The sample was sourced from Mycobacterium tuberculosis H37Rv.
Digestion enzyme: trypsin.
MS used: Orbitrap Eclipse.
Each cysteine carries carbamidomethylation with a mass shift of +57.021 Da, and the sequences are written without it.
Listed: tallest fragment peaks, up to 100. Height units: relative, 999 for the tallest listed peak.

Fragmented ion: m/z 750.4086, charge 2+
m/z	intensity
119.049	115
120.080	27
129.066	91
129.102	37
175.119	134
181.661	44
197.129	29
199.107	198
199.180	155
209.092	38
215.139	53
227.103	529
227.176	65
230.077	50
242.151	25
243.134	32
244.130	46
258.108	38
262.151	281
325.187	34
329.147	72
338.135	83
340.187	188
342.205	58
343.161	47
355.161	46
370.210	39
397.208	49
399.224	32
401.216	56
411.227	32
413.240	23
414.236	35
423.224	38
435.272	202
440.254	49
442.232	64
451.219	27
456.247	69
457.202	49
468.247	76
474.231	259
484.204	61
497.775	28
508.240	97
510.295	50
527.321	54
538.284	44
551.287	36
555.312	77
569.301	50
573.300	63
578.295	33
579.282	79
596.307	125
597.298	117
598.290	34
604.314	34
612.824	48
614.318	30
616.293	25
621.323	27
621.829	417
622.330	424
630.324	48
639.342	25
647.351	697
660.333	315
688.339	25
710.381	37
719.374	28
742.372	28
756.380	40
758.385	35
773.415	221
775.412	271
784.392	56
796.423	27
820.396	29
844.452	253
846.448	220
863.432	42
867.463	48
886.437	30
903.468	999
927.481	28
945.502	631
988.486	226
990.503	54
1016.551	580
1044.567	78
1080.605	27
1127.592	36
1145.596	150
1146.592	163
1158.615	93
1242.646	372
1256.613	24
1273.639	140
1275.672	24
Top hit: LLDNVTALSVPDSR
Conf.: 99%
Modifications: none
Formula: C64H110N18O23
Mass error: +2.3 ppm
Matched intensity: 29%
Protein: Putative S-adenosyl-L-methionine-dependent methyltransferase Rv0726c (Rv0726c, P9WFI7)
Residues: 205-218
Neutral mass: 1498.803 Da
Stretches of unproven order: P11-D12
Annotation:
  175.119 y1
  199.180 a2
  227.176 b2
  262.151 y2
  329.147 internal DNV
  342.205 b3
  343.161 internal LDN
  442.232 internal LDNV
  456.247 b4
  457.202 y4-NH3
  474.231 y4
  527.321 a5
  538.284 b5-NH3
  555.312 b5
  573.300 y5
  639.342 b6-NH3
  660.333 y6
  710.381 b7-NH3
  756.380 y7-NH3
  773.415 y7
  844.452 y8
  927.481 y9-H2O
  945.502 y9
  1044.567 y10
  1158.615 y11
  1256.613 y12-NH3
  1273.639 y12
Another precursor seems to contribute: GAEPELGAQPDFLR/2 at m/z 750.38, with b2 129.066, b3 258.108, b4 355.161, y3 435.272, b5 484.204, y5 647.351, y6 775.412, y7 846.448, y8 903.468, y9 1016.551, y10 1145.596, y11 1242.646